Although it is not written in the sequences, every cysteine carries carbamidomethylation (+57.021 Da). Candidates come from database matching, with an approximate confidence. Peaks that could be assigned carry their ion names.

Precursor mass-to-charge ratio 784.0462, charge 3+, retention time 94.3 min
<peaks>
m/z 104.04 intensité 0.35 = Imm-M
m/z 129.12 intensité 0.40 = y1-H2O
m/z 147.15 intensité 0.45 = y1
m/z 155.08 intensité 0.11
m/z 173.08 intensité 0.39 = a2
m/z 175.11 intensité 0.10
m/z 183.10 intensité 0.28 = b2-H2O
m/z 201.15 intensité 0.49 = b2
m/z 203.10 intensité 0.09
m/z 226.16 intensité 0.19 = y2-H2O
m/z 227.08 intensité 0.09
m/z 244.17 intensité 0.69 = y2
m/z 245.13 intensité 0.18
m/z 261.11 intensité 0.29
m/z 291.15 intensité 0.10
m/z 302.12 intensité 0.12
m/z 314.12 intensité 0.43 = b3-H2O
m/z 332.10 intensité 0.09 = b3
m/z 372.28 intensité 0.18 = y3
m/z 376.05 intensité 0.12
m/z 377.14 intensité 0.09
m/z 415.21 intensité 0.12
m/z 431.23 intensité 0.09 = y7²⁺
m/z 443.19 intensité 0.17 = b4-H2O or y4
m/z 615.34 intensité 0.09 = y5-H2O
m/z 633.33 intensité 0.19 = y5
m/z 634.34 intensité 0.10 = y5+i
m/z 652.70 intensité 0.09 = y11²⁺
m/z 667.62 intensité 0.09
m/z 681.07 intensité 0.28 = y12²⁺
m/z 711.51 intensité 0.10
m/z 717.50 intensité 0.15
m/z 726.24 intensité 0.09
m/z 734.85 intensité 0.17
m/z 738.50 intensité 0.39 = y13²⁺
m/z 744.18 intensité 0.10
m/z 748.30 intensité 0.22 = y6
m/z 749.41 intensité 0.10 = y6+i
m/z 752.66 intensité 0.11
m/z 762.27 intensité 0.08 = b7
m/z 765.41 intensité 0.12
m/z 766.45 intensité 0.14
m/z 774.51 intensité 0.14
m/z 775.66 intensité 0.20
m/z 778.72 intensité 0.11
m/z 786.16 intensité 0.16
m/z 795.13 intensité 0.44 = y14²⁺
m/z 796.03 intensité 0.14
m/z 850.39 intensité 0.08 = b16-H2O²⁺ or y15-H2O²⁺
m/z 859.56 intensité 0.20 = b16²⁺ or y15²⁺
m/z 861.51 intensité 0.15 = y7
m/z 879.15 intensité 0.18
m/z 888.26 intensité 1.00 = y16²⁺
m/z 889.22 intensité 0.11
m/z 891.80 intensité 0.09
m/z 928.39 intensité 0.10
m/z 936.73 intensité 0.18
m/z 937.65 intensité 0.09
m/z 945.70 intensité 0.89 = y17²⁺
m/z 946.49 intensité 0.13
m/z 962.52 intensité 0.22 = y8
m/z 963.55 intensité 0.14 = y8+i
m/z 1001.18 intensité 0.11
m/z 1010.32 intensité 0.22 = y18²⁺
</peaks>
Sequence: EAMEDGEIDGNKVTLDW(kyn)AKPK
P(correct): 0.90
Protein: Nucleolin (Ncl, P09405)
Residues whose order the peaks leave open: E1-A2, G6-E7, N11-V13, W17-A18

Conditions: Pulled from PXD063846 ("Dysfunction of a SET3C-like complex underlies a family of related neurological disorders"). This one is from Mus musculus. The proteins had been digested by trypsin. The method of fragmentation was HCD. The fragment scans are low resolution (about ±0.5 m/z).